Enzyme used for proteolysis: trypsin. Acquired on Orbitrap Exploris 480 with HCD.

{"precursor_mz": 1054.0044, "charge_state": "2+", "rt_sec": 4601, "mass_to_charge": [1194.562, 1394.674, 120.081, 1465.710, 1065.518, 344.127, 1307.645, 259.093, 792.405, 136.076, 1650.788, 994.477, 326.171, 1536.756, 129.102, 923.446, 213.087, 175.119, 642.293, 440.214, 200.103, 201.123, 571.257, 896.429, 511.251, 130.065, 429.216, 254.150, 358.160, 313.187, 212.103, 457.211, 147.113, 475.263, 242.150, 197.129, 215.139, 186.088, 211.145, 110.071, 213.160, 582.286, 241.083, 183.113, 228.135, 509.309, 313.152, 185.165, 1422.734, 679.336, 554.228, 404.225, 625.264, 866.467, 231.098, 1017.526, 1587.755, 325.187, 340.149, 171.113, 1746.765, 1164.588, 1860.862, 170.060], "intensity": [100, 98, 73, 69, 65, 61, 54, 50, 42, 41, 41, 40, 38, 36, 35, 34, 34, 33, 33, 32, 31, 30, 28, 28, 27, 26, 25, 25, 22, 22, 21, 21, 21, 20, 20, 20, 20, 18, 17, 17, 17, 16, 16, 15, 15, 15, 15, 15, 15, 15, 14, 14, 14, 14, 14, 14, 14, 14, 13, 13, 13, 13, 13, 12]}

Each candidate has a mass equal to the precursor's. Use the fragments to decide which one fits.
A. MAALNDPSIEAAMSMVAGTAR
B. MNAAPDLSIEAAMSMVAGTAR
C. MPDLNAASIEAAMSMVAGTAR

The answer is C, MPDLNAASIEAAMSMVAGTAR. Ion types: b and y; matched: 10 for A, 10 for B and 17 for C.

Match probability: 99%
Peak annotations: VA internal at 171.113, y1+ at 175.119, SI-H2O internal at 183.113, NA internal at 186.088, SI internal at 201.123, PD internal at 213.087, LN internal at 228.135, PDL internal at 326.171, b3+ at 344.127, y4+ at 404.225, a4+ at 429.216, PDLN internal at 440.214, b4+ at 457.211, y5+ at 475.263, PDLNA internal at 511.251, b5-NH3+ at 554.228, b5+ at 571.257, PDLNAA internal at 582.286, b6-NH3+ at 625.264, b6+ at 642.293, y8+ at 792.405, y9+ at 923.446, y10+ at 994.477, y11+ at 1065.518, y12+ at 1194.562, y13+ at 1307.645, y14+ at 1394.674, y15+ at 1465.710, y16+ at 1536.756, y17+ at 1650.788